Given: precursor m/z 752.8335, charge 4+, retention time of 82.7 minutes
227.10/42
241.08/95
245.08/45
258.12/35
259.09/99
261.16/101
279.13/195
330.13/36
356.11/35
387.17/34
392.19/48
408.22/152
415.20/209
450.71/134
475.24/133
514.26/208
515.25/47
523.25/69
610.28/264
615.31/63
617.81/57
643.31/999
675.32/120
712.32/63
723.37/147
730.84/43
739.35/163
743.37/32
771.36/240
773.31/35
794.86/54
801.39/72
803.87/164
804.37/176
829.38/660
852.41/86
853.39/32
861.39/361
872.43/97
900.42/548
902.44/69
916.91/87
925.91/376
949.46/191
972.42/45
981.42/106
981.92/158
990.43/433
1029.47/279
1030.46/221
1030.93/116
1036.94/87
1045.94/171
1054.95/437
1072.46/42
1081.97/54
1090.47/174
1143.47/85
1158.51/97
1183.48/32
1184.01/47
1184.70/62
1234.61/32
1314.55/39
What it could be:
1. REEVEWAEEEDEQDREPEISDFNK - secure
Modifications: none
Chemical formula: C126H186N34O52
Error: +3.1 ppm
Cleavages seen: 19 of 23
Source protein: RNA polymerase-associated protein RTF1 (RTF1, P53064)
Protein positions: 223-246
Protein's organism: Saccharomyces cerevisiae
Interpreted peaks: {"int EP": 227.10, "int EE-H2O": 241.08, "int ED": 245.08, "int WA": 258.12, "int EE": 259.09, "y2": 261.16, "int AEE": 330.13, "int EWA": 387.17, "y3": 408.22, "b3": 415.20, "b7++": 450.71, "y8++": 475.24, "b4": 514.26, "y4": 523.25, "y5": 610.28, "a5": 615.31, "y10++": 617.81, "b5": 643.31, "y11++": 675.32, "y6": 723.37, "y12-NH3++": 730.84, "y12++": 739.35, "y13-H2O++": 794.86, "a6": 801.39, "y13++": 803.87, "y13++ isotope": 804.37, "b6": 829.38, "y7": 852.41, "y14++": 861.39, "a7": 872.43, "b7": 900.42, "y15-H2O++": 916.91, "y15++": 925.91, "y8": 949.46, "y16-H2O++": 981.42, "y16-NH3++": 981.92, "y16++": 990.43, "b8": 1029.47, "y17-H2O++": 1045.94, "y17++": 1054.95, "y18++": 1090.47, "b18++": 1143.47, "b9": 1158.51, "y10": 1234.61}

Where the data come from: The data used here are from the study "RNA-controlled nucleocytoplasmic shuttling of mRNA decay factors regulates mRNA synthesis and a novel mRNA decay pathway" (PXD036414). The sample material stems from Saccharomyces cerevisiae. Sample conditions: treatment: anti-FLAG pull-down (bait Xrn1-FLAG); extract: SDS-PAGE in-gel tryptic digest. Proteins were proteolysed with trypsin. MS instrument: Q Exactive | fragmentation: HCD.